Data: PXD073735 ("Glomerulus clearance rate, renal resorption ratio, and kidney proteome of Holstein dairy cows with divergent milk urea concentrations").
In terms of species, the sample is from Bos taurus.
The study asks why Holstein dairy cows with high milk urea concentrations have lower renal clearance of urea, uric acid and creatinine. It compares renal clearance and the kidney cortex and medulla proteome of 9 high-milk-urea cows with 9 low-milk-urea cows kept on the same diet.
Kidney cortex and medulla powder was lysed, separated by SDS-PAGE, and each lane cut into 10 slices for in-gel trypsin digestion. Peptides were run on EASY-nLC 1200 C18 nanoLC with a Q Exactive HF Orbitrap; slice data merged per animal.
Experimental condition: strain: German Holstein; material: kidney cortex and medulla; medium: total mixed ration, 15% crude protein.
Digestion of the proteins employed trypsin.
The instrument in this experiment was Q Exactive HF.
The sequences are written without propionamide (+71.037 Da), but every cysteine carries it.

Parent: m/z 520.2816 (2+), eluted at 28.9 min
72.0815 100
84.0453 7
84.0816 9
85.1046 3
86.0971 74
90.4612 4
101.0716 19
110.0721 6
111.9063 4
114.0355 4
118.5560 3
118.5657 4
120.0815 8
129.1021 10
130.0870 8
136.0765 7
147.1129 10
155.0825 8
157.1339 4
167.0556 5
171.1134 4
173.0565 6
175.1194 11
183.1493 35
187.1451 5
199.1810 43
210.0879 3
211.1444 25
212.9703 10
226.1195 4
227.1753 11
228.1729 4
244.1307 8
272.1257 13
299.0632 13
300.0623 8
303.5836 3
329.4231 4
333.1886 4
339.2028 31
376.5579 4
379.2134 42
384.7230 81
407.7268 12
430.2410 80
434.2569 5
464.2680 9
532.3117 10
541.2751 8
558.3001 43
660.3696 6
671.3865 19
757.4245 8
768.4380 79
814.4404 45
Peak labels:
immonium V: 72.0815
y(7)^2: 384.7230
y(4): 430.2410
y(7): 768.4380
immonium L/I: 86.0971
y(5): 558.3001
int PL-CO: 183.1493
int PLQ: 339.2028
int PL: 211.1444
y(6): 671.3865
immonium Q: 101.0716
b(3): 272.1257
y(1): 175.1194
a(3): 244.1307
y(5)-NH3: 541.2751
immonium Q-NH3: 84.0453
b(2): 173.0565
y(8)^2: 434.2569
int QP: 226.1195
y(3): 333.1886
Top candidate: GDVPLQPSAR 99%
Modifications: none
Theoretical neutral mass: 1038.5458 Da
Mass error: +2.7 ppm
Explained intensity: 66%
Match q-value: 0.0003
Taxon: Bos taurus
Precursor neutral mass: 1038.549 Da
Stretches of unproven order: G1-D2, S8-A9